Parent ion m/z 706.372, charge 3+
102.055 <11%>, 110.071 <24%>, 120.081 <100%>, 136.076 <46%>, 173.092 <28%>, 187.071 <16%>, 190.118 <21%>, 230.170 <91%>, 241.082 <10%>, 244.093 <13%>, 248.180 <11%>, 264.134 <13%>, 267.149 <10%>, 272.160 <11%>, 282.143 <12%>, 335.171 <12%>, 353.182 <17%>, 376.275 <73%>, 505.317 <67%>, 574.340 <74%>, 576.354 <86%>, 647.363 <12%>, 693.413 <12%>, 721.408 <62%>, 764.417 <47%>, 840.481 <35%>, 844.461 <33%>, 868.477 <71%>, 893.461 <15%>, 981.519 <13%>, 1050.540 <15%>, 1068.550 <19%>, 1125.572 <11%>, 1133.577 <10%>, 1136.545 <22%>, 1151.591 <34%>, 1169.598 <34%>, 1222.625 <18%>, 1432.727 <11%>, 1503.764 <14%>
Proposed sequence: K(+229.16)TDFFIGGEEGMAEK(+229.16)
P(correct): 0.95
Runners-up: (+229.16)-KTDFFIGGEEGMAEK(+229.16), probability 0.05
PTMs: a TMT 6/10/11-plex tag on K1 and a TMT 6/10/11-plex tag on K15; Monoisotopic mass: 2116.0916 Da; Explained intensity: 64%; Cleavages seen: 9 of 14; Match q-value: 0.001; Protein match: Nuclear migration protein nudC (NUDC, Q9Y266); Protein positions: 39-53; Measured neutral mass: 2116.094 Da; Order taken from the database: K1-D3, G7-E9, G11-M12
Assigned peaks (first sequence):
- 376.28: y1
- 505.32: y2
- 576.35: y3
- 764.42: y5
- 893.46: y6
- 1136.55: y9
- 574.34: b3
- 721.41: b4
- 868.48: b5
- 693.41: a4
- 840.48: a5
- 187.07: int(GE)
- 244.09: int(GGE)
- 102.06: immonium E
- 120.08: immonium F
- 230.17: intact tag

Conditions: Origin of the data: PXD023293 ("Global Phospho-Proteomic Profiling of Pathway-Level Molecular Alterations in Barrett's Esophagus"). The sample was sourced from Homo sapiens. The sample: material: esophageal biopsy; multiplexed: Barrett's esophagus, paired adjacent normal and non-Barrett's control biopsies. Digestion protease: trypsin. Data were collected on Q Exactive HF-X. These are deconvoluted peaks, so an ion of higher charge, the precursor included, can appear at its 1+ m/z.